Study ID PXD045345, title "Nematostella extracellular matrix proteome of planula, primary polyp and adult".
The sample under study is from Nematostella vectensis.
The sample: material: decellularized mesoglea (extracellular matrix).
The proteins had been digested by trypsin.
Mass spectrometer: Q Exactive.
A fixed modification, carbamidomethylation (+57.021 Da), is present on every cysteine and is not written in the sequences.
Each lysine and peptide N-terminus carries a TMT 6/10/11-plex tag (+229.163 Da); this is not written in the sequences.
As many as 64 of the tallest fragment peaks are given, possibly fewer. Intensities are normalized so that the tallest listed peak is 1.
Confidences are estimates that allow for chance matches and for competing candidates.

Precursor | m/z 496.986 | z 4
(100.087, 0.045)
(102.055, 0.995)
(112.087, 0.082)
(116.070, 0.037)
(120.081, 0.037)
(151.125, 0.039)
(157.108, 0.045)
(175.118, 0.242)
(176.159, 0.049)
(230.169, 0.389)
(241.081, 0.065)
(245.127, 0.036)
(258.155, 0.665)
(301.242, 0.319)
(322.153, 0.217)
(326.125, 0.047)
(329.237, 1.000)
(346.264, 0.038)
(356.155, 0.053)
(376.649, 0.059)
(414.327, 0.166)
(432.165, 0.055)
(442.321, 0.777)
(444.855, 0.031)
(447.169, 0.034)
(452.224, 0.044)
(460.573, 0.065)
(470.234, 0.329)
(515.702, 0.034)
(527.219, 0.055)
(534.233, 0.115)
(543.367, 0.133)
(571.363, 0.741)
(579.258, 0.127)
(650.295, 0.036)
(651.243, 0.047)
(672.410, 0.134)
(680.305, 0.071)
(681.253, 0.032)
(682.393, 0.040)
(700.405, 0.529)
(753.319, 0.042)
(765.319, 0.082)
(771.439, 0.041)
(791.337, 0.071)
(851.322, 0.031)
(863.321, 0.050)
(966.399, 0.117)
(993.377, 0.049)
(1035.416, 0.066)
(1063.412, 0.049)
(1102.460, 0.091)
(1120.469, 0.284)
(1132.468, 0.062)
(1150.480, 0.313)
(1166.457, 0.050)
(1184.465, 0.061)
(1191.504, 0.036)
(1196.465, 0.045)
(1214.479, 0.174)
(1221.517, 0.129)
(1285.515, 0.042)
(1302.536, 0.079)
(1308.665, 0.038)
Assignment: VIEEAPSPFVDPDM[+15.9949]R and a calcium ion in place of two protons (+37.947 Da), position not fixed by the fragments, probability 0.90
Observed mass: 1983.915 Da
Peaks accounted for:
329.237,b1+
102.055,imm(E)
442.321,b2+
571.363,b3+
258.155,y2-CH4SO+
700.405,b4+
230.169,tag ion
470.234,y4-CH4SO+
301.242,a1+
1150.480,y10-CH4SO+
175.118,y1+
322.153,y2+
1214.479,y10+
414.327,a2+
672.410,a4+
543.367,a3+
1221.517,y11-CH4SO+
966.399,y8-CH4SO+
534.233,y4+
112.087,imm(R-NH3)
1196.465,y10-H2O+
157.108,y1-H2O+
1285.515,y11+
771.439,b5+
682.393,b4-H2O+
120.081,imm(F)
245.127,internal PF
515.702,y8++
681.253,internal PSPFVD[+37.9469]